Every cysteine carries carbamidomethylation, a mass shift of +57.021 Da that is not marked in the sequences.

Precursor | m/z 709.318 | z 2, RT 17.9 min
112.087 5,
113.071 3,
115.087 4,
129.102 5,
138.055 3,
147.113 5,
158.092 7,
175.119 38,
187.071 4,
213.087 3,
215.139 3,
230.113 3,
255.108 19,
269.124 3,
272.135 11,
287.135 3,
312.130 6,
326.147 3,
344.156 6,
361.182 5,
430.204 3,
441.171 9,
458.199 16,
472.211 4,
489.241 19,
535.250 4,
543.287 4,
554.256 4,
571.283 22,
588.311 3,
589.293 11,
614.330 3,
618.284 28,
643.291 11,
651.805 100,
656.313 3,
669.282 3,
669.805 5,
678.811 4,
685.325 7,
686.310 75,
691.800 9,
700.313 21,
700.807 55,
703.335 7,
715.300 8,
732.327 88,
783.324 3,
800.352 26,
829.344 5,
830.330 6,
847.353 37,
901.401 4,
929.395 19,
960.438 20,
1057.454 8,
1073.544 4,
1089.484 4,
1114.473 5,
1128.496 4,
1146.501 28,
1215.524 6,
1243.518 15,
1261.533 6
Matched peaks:
* 175.119 = y1
* 361.182 = y3
* 489.241 = y4
* 618.284 = y5
* 732.327 = y6
* 847.353 = y7
* 960.438 = y8
* 1089.484 = y9
* 1146.501 = y10
* 651.805 = y11++
* 272.135 = b2
* 458.199 = b4
* 571.283 = b5
* 686.310 = b6
* 800.352 = b7
* 929.395 = b8
* 1057.454 = b9
* 1114.473 = b10
* 1243.518 = b11
* 158.092 = y1-NH3
* 287.135 = y2-NH3
* 344.156 = y3-NH3
* 472.211 = y4-NH3
* 715.300 = y6-NH3
* 829.344 = y7-H2O
* 830.330 = y7-NH3
* 1128.496 = y10-H2O
* 643.291 = y11-NH3++
* 255.108 = b2-NH3
* 312.130 = b3-NH3
* 441.171 = b4-NH3
* 554.256 = b5-NH3
* 669.282 = b6-NH3
* 783.324 = b7-NH3
* 430.204 = a4
* 543.287 = a5
* 901.401 = a8
* 1215.524 = a11
* 700.313 = precursor-H2O++
* 700.807 = precursor-NH3++
* 187.071 = int(GE)
* 112.087 = Imm-R-NH3
ID: DRGELN[Deamidated]NEQGER
Match confidence: near certain, 99%
Molecular formula: C54H88N20O25
Matched intensity: 88%
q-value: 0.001
From protein: Sodium/potassium-transporting ATPase subunit beta (ATP1B1, G3MWR4)
Order not fixed by the main ion series: none

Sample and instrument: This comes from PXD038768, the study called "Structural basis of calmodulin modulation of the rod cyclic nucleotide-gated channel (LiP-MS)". Sample origin: Bos taurus. Experimental condition: material: rod outer segment membranes. The sample was digested using trypsin. The peptide ions were fragmented by HCD; the mass spectrometer was Orbitrap Exploris 480.